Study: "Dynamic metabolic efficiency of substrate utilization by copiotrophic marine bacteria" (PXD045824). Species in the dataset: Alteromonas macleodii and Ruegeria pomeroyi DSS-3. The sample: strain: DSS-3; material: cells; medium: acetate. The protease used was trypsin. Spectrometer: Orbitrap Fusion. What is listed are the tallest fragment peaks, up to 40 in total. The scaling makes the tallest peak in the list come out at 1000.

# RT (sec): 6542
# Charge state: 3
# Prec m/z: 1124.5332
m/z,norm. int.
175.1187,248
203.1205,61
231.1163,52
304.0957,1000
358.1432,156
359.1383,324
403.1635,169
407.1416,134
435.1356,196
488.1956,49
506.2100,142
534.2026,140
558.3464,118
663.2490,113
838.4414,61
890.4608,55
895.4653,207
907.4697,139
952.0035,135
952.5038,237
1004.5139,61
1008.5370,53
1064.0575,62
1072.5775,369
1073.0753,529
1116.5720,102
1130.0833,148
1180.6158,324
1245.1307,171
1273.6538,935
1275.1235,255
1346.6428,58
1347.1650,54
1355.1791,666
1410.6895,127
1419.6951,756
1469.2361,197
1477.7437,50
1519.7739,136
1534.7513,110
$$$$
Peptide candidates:
1. MGDMVEYGETDQIINRPQEEYTQALVSVR	near certain, 99%
Modified residues: none
Calculated mass: 3370.5810 Da
Precursor mass error: -0.9 ppm
Source protein: Peptide/nickel/opine uptake family ABC transporter, ATP-binding protein (SPO2998, Q5LP52)
Residues: 236-264
Protein's organism: Ruegeria pomeroyi
Order taken from the database: M1-D3, P17-V28
Fragment annotation:
- y1, 175.1187
- y13, 1519.7739
- y14++, 838.4414
- y15++, 895.4653
- y16++, 952.0035
- y17++, 1008.5370
- y18++, 1072.5775
- y19++, 1130.0833
- y20++, 1180.6158
- y21++, 1245.1307
- y22++, 1273.6538
- y23++, 1355.1791
- y24++, 1419.6951
- y25++, 1469.2361
- y26++, 1534.7513
- b3, 304.0957
- b4, 435.1356
- b5, 534.2026
- b6, 663.2490
- y18-NH3++, 1064.0575
- y23-NH3++, 1346.6428
- y24-H2O++, 1410.6895
- a4, 407.1416
- a5, 506.2100
- internal MV-CO, 203.1205
- internal MV, 231.1163
- internal GDMV, 403.1635
- y16++ isotope, 952.5038
- y18++ isotope, 1073.0753